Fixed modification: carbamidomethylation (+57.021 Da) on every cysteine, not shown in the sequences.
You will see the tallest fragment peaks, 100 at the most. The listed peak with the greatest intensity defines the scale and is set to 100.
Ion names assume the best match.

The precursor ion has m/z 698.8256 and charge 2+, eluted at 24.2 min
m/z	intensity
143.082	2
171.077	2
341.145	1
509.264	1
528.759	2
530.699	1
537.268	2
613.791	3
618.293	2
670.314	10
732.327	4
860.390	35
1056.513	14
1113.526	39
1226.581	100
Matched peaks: y6 at 618.293 | y7 +N at 732.327 | y9 +GA at 860.390 | y11 +PV at 1056.513 | y11++ at 528.759 | y12 +G at 1113.526 | y13 +P[Oxidation] at 1226.581 | y13++ at 613.791 | y14++ +P[Oxidation] at 670.314 | b2 +GP[Oxidation] at 171.077 | b4 +P[Oxidation]G at 341.145 | b6 +PV at 537.268 | a2 at 143.082
Shortlist: {"GP[Oxidation]P[Oxidation]GPVGANGSP[Oxidation]GER": "75%", "something else": "25%"}
Observed mass: 1395.637 Da

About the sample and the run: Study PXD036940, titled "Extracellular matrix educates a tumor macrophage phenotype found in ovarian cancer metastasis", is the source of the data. Sample from Homo sapiens. Sample conditions: clinical group: ovarian cancer metastasis; extract: ECM enrichment, urea solubilization, trypsin digest. The protein sample was treated with trypsin for digestion. The peptides were measured on Q Exactive.